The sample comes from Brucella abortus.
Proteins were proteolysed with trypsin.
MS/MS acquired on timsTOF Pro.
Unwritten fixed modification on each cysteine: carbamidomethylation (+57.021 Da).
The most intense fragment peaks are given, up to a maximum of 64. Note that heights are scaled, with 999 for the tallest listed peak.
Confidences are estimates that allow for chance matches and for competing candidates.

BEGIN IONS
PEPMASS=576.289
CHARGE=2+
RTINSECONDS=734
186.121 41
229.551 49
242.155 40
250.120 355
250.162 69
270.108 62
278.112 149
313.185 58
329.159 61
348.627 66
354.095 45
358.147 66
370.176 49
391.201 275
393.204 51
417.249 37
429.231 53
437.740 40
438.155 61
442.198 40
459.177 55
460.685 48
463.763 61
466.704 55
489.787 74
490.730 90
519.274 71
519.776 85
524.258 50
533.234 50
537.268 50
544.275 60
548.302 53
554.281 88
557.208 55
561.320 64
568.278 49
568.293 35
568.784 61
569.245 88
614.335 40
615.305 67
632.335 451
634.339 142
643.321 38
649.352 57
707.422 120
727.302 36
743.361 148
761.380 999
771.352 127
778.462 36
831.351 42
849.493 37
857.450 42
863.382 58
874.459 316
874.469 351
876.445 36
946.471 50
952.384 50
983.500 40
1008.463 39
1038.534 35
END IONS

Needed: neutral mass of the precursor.
That works out to 1150.563 Da: (m/z − 1.00728) × 2.

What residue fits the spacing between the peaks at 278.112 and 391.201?
The step is 113.089; leucine or isoleucine (L/I) has residue mass 113.084 and matches it.

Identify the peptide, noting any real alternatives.
NYIEAEEKR
Estimated probability: 0.99

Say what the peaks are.
250.120	a2
278.112	b2
391.201	b3
437.740	y7 2+
519.274	y8 2+
519.776	y8 2+ isotope
544.275	y4-NH3
614.335	y5-H2O
615.305	y5-NH3
632.335	y5
743.361	y6-H2O
761.380	y6
831.351	b7-H2O
857.450	y7-NH3
874.459	y7